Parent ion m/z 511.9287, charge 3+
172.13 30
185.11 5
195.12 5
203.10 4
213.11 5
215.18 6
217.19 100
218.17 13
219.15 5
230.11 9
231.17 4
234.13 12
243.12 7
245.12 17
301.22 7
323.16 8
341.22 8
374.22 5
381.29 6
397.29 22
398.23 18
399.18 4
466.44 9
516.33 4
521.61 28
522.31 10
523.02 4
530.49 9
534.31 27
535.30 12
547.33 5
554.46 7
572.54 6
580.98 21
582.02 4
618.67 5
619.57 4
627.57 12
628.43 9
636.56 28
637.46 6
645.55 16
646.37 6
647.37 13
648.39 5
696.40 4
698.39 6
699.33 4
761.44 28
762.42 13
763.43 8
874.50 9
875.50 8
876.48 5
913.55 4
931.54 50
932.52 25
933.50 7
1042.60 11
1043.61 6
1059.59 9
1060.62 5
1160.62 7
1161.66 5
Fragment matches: 234.13 y2 +SK, 397.29 y3 +Y, 534.31 y4 +H, 647.37 y5 +I, 761.44 y6 +N, 381.29 y6(2+), 874.50 y7 +L, 931.54 y8 +G, 466.44 y8(2+), 1059.59 y9 +Q, 530.49 y9(2+), 1160.62 y10 +T, 580.98 y10(2+), 645.55 y11(2+) +E, 245.12 b2 +MI, 374.22 b3 +E, 516.33 y4-H2O, 913.55 y8-H2O, 1042.60 y9-NH3, 636.56 y11-H2O(2+), 217.19 a2, 535.30 y4 iso1, 648.39 y5 iso1, 762.42 y6 iso1, 932.52 y8 iso1, 1043.61 y9-NH3 iso1, 1060.62 y9 iso1, 1161.66 y10 iso1
Call: MIETQGLNIHYSK 0.99
Modifications: none
Chemical formula: C67H108N18O21S
Calculated mass: 1532.7657 Da
Bonds covered: 10 of 12
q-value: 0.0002

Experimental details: Protease used: trypsin. Precursors were fragmented using HCD; instrument: Orbitrap Fusion Lumos. Expect fragment mass errors of up to 0.5 m/z.